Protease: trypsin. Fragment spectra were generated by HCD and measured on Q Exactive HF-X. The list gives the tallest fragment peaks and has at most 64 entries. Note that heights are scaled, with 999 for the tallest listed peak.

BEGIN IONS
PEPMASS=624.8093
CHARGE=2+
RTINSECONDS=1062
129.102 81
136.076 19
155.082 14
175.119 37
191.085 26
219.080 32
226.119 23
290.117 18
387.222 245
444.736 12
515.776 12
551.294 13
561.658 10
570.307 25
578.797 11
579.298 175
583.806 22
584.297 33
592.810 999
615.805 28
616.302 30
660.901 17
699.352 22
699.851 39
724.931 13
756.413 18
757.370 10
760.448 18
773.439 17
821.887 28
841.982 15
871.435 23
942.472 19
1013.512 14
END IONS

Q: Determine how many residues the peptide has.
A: 11 residues long.

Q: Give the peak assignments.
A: {"y1 +R": 175.119, "y6": 773.439, "y6++": 387.222, "y7++ +D": 444.736, "y9++ +AA": 515.776, "y10++ +A": 551.294, "b2 +M(+15.99)A": 219.080, "b3 +A": 290.117, "y4-NH3": 570.307, "y6-NH3": 756.413, "y7-NH3": 871.435, "y8-NH3": 942.472, "y9-NH3": 1013.512, "b2-CH4SO": 155.082, "b3-CH4SO": 226.119, "a2": 191.085, "parent-CH4SO++": 592.810, "parent-H2O++": 615.805, "parent-NH3++": 616.302}

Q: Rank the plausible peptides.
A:
  M(+15.99)AAADSVQQRR, 0.99

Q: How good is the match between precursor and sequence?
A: Against the calculated m/z of 624.8093, the error is 0.0 ppm.

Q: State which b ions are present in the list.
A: b2 and b3.

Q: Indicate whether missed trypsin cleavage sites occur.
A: Cleavage was missed after R10, for a total of 1.

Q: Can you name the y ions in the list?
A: y1, y6, y7, y9 and y10.